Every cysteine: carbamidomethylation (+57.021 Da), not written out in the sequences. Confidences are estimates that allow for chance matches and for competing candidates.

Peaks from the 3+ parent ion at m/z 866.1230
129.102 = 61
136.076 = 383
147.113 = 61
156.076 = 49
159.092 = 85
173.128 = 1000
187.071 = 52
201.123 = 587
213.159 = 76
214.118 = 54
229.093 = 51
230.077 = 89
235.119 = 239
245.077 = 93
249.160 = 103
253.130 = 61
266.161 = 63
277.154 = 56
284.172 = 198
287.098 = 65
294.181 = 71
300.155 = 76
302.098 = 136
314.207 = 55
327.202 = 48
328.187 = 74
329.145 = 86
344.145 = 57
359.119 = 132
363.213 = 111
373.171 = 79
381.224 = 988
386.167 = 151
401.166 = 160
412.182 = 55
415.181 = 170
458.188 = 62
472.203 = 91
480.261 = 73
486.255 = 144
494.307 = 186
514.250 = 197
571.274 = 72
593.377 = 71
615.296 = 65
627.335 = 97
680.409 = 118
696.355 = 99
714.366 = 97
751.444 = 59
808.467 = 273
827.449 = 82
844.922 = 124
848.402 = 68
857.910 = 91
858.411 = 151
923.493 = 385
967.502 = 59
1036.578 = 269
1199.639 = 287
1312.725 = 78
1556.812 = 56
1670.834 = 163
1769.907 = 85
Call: TVLGEDVIVNDELYLN(deam)GASVLPHK 0.99
Formula: C116H186N28O39
Mass error: +1.5 ppm
Intensity explained: 81%
Bond coverage: 18 of 23
Protein: Mannose-1-phosphate guanylyltransferase catalytic subunit beta (GMPPB, Q9Y5P6)
Protein positions: 324-347
Organism: Homo sapiens
Precursor neutral mass: 2595.347 Da
Peak assignments:
129.102	y1-H2O+
136.076	Imm-Y
147.113	y1+
173.128	a2+
187.071	int. GE
201.123	b2+
213.159	int. VL
214.118	int. VN
230.077	int. ND
235.119	int. PH
245.077	int. ED
249.160	int. LY-CO
266.161	y2-H2O+
277.154	int. LY
284.172	y2+
300.155	int. LGE
302.098	int. GED
314.207	b3+
327.202	int. IVN
328.187	int. DVI
329.145	int. VND
344.145	int. EDV
359.119	int. NDE
363.213	y3-H2O+
381.224	y3+
401.166	int. GEDV
415.181	int. LGED
458.188	int. VNDE
472.203	int. NDEL
494.307	y4+
593.377	y5+
615.296	b6+
680.409	y6+
696.355	b7-H2O+
714.366	b7+
751.444	y7+
808.467	y8+
827.449	b8+
923.493	y9+
1036.578	y10+
1199.639	y11+
1312.725	y12+
1670.834	y15+
1769.907	y16+

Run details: Organism of origin: Homo sapiens. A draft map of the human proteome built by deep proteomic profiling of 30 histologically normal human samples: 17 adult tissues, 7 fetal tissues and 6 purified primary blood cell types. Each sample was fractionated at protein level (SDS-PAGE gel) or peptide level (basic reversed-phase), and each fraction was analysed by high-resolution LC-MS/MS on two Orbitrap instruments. Note that fragmentation was by HCD.